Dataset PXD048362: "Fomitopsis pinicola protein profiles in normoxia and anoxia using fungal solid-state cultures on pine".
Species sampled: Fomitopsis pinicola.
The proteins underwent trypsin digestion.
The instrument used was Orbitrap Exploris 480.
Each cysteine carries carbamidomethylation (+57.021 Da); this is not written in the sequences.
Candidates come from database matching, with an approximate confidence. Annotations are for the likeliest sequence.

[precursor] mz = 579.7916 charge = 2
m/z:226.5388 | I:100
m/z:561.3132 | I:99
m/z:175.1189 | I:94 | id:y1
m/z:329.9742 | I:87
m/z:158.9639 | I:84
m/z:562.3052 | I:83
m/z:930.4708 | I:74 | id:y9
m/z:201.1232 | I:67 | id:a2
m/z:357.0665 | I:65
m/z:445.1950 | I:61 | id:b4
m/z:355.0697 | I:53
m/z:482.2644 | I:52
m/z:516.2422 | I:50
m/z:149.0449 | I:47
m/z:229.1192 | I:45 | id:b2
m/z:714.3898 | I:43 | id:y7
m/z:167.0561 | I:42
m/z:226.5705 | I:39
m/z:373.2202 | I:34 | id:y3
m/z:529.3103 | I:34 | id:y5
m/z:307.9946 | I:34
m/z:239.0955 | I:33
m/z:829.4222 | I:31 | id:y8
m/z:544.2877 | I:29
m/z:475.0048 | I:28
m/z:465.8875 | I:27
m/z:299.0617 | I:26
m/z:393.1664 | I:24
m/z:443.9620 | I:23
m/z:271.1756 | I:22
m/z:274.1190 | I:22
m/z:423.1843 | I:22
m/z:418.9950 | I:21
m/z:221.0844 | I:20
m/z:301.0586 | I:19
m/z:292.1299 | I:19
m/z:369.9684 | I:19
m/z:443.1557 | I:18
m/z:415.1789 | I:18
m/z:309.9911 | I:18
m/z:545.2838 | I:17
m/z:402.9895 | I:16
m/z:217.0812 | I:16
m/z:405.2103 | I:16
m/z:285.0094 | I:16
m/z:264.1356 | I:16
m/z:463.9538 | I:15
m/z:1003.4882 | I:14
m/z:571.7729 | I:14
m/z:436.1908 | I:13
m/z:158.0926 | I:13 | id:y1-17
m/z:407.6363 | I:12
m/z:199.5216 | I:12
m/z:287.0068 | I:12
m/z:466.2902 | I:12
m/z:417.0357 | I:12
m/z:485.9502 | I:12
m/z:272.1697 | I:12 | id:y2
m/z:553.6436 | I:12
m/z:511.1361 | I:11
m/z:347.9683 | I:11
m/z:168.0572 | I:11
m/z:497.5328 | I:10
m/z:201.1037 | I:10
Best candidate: VETDGQGVTPR 99%
Formula: C47H79N15O19
Precursor error: +0.8 ppm
Matched intensity: 25%
Backbone bonds with an ion: 7 of 10
Observed mass: 1157.569 Da
Residues the ladder does not order: V1-E2, G5-Q6, G7-V8